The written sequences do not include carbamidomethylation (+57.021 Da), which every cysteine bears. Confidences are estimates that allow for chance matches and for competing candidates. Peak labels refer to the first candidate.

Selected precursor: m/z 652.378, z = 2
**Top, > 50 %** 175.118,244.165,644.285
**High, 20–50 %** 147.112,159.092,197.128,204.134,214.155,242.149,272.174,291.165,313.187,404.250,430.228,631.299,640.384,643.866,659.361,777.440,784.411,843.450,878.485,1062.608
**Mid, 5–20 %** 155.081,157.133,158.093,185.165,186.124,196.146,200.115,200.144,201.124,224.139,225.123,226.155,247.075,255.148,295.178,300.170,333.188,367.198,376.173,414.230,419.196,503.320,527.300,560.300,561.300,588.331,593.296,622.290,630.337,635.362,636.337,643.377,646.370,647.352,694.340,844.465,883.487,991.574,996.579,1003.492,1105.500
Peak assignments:
y1 147.112
y2-H2O 186.124
int(LS) 201.124
y2 204.134
a2 214.155
b2-H2O 224.139
b2-NH3 225.123
b2 242.149
y3 291.165
b3-H2O 295.178
b3 313.187
int(THH) 376.173
y4 404.250
y5 503.320
y6 640.384
precursor-H2O 2+ 643.377
precursor-NH3 2+ 643.866
b6-H2O 646.370
b6-NH3 647.352
y7 777.440
b7-NH3 784.411
y8 878.485
b8-NH3 883.487
y9 991.574
b9-NH3 996.579
y10 1062.608
Candidate: QLAITHHVLSGK
Assignment confidence: 99%
Alternatives: n/a
Modified residues: none; Calculated mass: 1302.7408 Da; Backbone bonds with an ion: 10 of 11; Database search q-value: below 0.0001

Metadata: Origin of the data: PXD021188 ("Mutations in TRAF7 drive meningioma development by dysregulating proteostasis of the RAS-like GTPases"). The specimen is from Homo sapiens. Conditions of this sample: material: primary meningeal cells; extract: tryptic digest, total proteome. Peptides were produced with trypsin as the protease. Note that the instrument was Q Exactive HF.